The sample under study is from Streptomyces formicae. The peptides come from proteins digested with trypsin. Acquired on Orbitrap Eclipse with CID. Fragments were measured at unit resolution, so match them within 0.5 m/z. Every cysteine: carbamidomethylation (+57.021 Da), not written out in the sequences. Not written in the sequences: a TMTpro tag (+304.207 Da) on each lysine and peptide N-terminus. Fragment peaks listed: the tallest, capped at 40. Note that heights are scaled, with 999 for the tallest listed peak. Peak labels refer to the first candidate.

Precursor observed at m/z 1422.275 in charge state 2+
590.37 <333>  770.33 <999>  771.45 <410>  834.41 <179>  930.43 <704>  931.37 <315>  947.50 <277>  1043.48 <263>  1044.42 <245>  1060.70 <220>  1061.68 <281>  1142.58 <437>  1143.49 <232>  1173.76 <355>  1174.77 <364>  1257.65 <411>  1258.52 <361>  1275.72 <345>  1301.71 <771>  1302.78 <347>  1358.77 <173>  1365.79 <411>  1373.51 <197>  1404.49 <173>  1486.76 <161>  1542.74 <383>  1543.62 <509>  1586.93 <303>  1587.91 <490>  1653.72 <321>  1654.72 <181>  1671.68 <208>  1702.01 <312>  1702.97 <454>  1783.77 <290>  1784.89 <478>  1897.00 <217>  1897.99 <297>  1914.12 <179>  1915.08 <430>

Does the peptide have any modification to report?
Modifications to report: none.

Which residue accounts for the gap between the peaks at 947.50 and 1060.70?
Measured gap 113.20 versus residue mass 113.08: a match to leucine or isoleucine (L/I).

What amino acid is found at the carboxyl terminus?
R, arginine.

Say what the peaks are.
590.37 = b3, 770.33 = y7, 771.45 = y7 M+1, 834.41 = b5, 930.43 = y8, 931.37 = y8 M+1, 947.50 = b6, 1043.48 = y9, 1060.70 = b7, 1142.58 = y10, 1143.49 = y10 M+1, 1173.76 = b8, 1257.65 = y11, 1258.52 = y11 M+1, 1301.71 = b9, 1302.78 = b9 M+1, 1358.77 = b10, 1542.74 = y14, 1586.93 = b12, 1702.01 = b13, 1783.77 = y16, 1897.00 = y17, 1897.99 = y17 M+1, 1914.12 = b15

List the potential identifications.
ITAPFLLLQGLDDVICPPGQSER
Conf.: 99%

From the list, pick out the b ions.
b3, b5, b6, b7, b8, b9, b10, b12, b13 and b15.

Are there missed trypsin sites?
The peptide contains none.

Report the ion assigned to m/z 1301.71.
The signal at m/z 1301.71 is annotated b9: the first 9 residues (ITAPFLLLQ), charge 1+.

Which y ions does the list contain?
y7, y8, y9, y10, y11, y14, y16 and y17.